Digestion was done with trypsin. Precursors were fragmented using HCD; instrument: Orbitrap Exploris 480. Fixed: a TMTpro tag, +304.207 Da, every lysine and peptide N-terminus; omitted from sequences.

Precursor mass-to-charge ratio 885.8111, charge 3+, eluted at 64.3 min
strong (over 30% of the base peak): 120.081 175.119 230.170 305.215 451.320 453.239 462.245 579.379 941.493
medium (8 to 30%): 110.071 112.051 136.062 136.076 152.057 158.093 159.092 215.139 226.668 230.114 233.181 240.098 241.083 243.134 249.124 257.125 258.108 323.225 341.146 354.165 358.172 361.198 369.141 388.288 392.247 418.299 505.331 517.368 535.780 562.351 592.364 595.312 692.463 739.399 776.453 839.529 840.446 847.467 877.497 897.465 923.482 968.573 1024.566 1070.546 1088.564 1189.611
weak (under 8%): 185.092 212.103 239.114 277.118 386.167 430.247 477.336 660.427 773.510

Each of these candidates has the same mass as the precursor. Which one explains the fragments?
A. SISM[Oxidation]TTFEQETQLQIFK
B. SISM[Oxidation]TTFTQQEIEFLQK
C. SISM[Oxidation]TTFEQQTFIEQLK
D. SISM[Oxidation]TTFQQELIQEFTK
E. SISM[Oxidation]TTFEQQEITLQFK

Selected: B, SISM[Oxidation]TTFTQQEIEFLQK.

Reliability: 99%
Fragment assignments:
120.081 imm(F)
212.103 internal-TQ-H2O
215.139 internal-EI-CO
230.114 internal-TQ
240.098 internal-QE-H2O
243.134 internal-EI
249.124 internal-TF
257.125 internal-QQ
258.108 internal-QE
277.118 internal-EF
305.215 whole tag
358.172 internal-TQQ
386.167 internal-QQE
392.247 b1
451.320 y1
477.336 a2
505.331 b2
562.351 y2-NH3
579.379 y2
592.364 b3
692.463 y3
739.399 b4
776.453 b5-CH4SO
839.529 y4
840.446 b5
877.497 b6-CH4SO
923.482 b6-H2O
941.493 b6
968.573 y5
1024.566 b7-CH4SO
1070.546 b7-H2O
1088.564 b7
1189.611 b8